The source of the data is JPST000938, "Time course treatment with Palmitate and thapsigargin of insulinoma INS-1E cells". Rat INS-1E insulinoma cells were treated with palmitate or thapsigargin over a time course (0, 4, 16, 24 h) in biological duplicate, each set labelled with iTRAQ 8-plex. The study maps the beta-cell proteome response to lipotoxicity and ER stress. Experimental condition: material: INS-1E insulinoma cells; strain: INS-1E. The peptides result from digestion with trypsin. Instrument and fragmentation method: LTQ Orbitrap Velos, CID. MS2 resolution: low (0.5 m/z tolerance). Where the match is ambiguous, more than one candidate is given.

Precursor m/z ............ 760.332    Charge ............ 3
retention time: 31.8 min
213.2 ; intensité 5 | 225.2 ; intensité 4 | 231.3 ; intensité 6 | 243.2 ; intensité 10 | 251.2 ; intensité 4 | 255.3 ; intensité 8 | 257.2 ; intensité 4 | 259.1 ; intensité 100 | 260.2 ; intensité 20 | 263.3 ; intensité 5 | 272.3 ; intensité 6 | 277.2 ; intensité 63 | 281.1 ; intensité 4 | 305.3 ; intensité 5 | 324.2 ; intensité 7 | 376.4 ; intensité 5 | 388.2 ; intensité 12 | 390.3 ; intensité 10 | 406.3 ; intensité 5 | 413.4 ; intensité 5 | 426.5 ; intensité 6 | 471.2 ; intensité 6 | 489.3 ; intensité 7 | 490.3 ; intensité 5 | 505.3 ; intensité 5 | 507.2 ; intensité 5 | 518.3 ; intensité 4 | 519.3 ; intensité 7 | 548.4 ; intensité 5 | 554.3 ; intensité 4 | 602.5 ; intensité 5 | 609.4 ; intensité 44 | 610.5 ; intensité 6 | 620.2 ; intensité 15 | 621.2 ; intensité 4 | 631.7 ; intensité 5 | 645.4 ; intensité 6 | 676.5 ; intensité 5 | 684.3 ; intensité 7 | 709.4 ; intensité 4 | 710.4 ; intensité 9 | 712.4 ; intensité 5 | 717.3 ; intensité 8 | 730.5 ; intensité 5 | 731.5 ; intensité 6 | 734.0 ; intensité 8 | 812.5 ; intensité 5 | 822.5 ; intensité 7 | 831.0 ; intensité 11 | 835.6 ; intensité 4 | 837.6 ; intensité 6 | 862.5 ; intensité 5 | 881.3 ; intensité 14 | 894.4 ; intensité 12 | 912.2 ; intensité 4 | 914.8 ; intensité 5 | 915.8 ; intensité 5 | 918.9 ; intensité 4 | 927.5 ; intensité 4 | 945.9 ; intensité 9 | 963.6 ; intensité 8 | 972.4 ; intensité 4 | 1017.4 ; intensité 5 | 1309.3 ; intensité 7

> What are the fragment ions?
* 413.4 = y3 +THR
* 609.4 = y5 +PV
* 710.4 = y6 +T
* 709.4 = y13 2+
* 881.3 = y16 2+ +TQN
* 945.9 = y17 2+ +E
* 243.2 = b2 +[Acetyl]-AE
* 390.3 = b3 +M[Oxidation]
* 519.3 = b4 +E
* 620.2 = b5 +T
* 862.5 = b7 +QN
* 963.6 = b8 +T
* 225.2 = b2-H2O
* 730.5 = b6-H2O
* 610.5 = y5 isotope
* 621.2 = b5 isotope

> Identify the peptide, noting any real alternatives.
[Acetyl]-AEM[Oxidation]ETQNTGTEDGFTPVTHR
Match confidence: 99%

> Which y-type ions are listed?
y3, y5, y6, y13, y16 and y17.